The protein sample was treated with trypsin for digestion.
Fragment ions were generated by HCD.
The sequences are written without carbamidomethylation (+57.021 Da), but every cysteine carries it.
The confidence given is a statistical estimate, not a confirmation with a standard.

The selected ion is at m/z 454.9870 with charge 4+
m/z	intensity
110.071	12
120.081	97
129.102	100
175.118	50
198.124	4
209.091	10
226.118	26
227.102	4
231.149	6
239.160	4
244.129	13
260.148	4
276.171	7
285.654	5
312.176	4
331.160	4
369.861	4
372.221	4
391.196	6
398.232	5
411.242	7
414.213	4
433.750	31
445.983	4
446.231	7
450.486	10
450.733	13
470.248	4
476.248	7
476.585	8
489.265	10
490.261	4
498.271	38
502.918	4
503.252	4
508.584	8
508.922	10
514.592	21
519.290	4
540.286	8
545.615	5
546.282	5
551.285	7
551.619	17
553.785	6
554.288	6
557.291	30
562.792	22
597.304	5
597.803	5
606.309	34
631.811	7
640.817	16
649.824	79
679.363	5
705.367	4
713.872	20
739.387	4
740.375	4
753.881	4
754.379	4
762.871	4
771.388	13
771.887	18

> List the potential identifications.
FKDKSSEEAVREVHR (0.99)

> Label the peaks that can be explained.
175.118: y1, 312.176: y2, 411.242: y3, 540.286: y4, 398.232: y6^2+, 433.750: y7^2+, 498.271: y8^2+, 562.792: y9^2+, 606.309: y10^2+, 649.824: y11^2+, 713.872: y12^2+, 476.248: y12^3+, 771.388: y13^2+, 514.592: y13^3+, 557.291: y14^3+, 276.171: b2, 391.196: b3, 519.290: b4, 260.148: b4^2+, 679.363: y5-NH3, 489.265: y8-H2O^2+, 553.785: y9-H2O^2+, 597.304: y10-H2O^2+, 640.817: y11-H2O^2+, 762.871: y13-NH3^2+, 450.486: precursor-H2O^4+, 450.733: precursor-NH3^4+, 244.129: internal KD, 331.160: internal DKS, 372.221: internal KDK, 110.071: H immonium, 120.081: F immonium, 476.585: y12^3+ isotope, 554.288: y9-H2O^2+ isotope, 597.803: y10-H2O^2+ isotope, 771.887: y13^2+ isotope

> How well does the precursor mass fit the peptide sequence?
m/z calculated: 454.9880. Resulting error: -2.1 ppm.

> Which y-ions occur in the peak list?
y1, y2, y3, y4, y6, y7, y8, y9, y10, y11, y12, y13 and y14.